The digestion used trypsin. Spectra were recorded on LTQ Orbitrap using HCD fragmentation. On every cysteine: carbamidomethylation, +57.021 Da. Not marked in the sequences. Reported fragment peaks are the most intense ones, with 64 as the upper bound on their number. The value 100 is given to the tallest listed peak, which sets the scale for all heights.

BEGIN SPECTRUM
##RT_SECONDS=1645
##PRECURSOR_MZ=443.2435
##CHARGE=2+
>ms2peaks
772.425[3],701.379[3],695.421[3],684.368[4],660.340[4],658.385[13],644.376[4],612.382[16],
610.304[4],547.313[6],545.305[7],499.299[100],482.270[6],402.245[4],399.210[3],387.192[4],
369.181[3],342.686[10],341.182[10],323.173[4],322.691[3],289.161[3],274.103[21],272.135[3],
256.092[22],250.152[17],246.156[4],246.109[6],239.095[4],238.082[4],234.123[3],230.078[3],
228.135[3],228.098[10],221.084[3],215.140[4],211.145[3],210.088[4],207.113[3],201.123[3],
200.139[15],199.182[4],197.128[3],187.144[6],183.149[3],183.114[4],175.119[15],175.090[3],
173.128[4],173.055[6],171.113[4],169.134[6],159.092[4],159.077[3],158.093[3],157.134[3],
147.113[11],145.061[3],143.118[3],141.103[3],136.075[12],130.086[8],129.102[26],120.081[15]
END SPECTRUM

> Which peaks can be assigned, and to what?
| m/z | ion |
|---|---|
| 175.12 | y1+ |
| 289.16 | y2+ |
| 402.25 | y3+ |
| 499.30 | y4+ |
| 250.15 | y4++ |
| 612.38 | y5+ |
| 173.06 | b2+ |
| 274.10 | b3+ |
| 158.09 | y1-NH3+ |
| 272.14 | y2-NH3+ |
| 482.27 | y4-NH3+ |
| 695.42 | y6-H2O+ |
| 256.09 | b3-H2O+ |
| 369.18 | b4-H2O+ |
| 145.06 | a2+ |
| 246.11 | a3+ |
| 159.08 | internal GT |
| 183.15 | internal LP-CO |
| 187.14 | internal TL-CO |
| 197.13 | internal TL-H2O |
| 200.14 | internal LN-CO |
| 211.15 | internal LP |
| 215.14 | internal TL |
| 228.14 | internal LN |

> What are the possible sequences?
DGTLPLNR (confidence 0.99)